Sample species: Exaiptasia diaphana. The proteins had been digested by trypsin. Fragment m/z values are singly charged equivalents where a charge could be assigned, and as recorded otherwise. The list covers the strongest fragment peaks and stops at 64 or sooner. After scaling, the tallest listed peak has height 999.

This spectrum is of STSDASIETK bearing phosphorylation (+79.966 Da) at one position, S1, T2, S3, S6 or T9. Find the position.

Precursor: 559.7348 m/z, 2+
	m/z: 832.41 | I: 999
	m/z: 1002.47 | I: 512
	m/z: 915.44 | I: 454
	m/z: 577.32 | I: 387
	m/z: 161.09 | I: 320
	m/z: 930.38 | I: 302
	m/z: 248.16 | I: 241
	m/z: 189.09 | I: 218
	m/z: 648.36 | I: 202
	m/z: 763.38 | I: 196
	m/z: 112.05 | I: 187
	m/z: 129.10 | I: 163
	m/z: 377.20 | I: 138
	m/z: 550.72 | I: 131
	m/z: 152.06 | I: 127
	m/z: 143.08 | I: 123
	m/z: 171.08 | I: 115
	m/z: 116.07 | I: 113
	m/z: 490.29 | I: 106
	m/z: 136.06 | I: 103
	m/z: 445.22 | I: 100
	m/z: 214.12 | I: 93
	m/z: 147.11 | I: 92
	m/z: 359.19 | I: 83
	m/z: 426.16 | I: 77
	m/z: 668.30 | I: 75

The site that agrees with b2 at 189.09 and y8 at 930.38 is S3 and not T2. When tested against b2 at 189.09 and y8 at 930.38, the placement at S3 holds and the placement at S1 does not. Localization to S3 is in line with y5 at 577.32, y6 at 648.36 and y7 at 763.38; localization to S6 is not. The modification resides on S3; written in full, STS[Phospho]DASIETK.

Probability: 0.99
Assigned peaks:
y8-H3PO4	832.41
y5	577.32
a2	161.09
y8	930.38
y2	248.16
b2	189.09
y6	648.36
y7	763.38
y1-H2O	129.10
y3	377.20
precursor-H2O++	550.72
b2-H2O	171.08
y4	490.29
y1	147.11
y3-H2O	359.19